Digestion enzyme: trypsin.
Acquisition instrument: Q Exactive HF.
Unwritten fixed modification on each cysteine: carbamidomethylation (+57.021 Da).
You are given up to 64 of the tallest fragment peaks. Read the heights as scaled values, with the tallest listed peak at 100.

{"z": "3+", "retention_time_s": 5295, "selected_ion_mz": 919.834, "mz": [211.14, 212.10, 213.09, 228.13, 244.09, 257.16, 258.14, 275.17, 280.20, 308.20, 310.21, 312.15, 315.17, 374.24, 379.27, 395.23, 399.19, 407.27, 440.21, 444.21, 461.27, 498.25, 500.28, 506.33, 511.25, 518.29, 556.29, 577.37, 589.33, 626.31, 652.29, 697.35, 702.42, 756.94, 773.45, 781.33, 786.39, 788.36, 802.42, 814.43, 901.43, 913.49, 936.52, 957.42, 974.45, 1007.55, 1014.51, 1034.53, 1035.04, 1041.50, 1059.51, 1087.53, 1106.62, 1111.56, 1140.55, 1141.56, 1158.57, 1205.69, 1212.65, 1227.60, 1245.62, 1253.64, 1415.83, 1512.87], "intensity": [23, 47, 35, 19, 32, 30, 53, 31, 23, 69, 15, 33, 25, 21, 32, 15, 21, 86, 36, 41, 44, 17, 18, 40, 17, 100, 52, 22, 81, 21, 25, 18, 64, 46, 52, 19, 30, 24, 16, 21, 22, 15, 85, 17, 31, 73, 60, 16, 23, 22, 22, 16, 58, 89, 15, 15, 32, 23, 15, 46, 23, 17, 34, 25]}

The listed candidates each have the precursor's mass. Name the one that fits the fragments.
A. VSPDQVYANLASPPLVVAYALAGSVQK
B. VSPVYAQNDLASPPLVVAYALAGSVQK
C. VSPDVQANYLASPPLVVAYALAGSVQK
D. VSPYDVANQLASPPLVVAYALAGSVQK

Answer: C
b and y ions matched to peaks: 20 for A, 18 for B, 22 for C and 18 for D.

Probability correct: 99%
Identified fragments: internal-PL = 211.14; internal-PD = 213.09; internal-VQ = 228.13; y2-H2O = 257.16; y2-NH3 = 258.14; y2 = 275.17; internal-PPL = 308.20; internal-PLV = 310.21; internal-PDV = 312.15; internal-SVQ = 315.17; y3 = 374.24; internal-SPPL = 395.23; b4 = 399.19; internal-PPLV = 407.27; internal-PDVQ = 440.21; y4 = 461.27; b5 = 498.25; y5-H2O = 500.28; internal-PPLVV = 506.33; internal-PDVQA = 511.25; y5 = 518.29; internal-PPLVVA = 577.37; y6 = 589.33; b6 = 626.31; b7 = 697.35; y7 = 702.42; y15++ = 756.94; y8 = 773.45; y9 = 936.52; b9 = 974.45; y10 = 1007.55; b10 = 1087.53; y11 = 1106.62; b11-NH3 = 1141.56; b11 = 1158.57; y12 = 1205.69; b12-H2O = 1227.60; b12 = 1245.62; y14 = 1415.83; y15 = 1512.87